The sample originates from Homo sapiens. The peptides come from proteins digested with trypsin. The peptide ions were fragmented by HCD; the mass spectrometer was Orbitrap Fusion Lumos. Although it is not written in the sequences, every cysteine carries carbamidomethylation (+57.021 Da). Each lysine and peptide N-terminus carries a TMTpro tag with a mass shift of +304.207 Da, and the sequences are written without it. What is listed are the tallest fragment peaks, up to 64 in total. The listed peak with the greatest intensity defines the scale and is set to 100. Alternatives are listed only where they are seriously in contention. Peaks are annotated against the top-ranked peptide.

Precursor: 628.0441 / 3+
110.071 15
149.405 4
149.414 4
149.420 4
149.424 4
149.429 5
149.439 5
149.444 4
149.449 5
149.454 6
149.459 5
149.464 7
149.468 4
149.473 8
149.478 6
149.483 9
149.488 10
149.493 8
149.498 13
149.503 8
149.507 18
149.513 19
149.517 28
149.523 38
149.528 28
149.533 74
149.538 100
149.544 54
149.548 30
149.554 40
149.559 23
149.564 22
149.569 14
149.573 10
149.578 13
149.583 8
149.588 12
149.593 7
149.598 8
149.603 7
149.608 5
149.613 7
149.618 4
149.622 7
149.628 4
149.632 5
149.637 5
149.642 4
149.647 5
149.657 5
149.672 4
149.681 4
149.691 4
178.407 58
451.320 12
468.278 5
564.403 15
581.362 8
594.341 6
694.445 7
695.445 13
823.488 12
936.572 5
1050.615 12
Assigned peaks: [(451.320, "y1"), (564.403, "y2"), (695.445, "y3"), (468.278, "b1"), (581.362, "b2"), (694.445, "b3"), (823.488, "b4"), (936.572, "b5"), (1050.615, "b6"), (594.341, "b7(2+)"), (110.071, "imm. H")]
Candidate: YIIELNHMIK, probability 90%
Formula: C75[13C]14H146N16[15N]4O21S
Theoretical neutral mass: 1881.1043 Da
Mass error: +3.3 ppm
Share of listed intensity explained: 12%
Cleavages seen: 9 of 9
Organism: Homo sapiens
Residues whose order the peaks leave open: none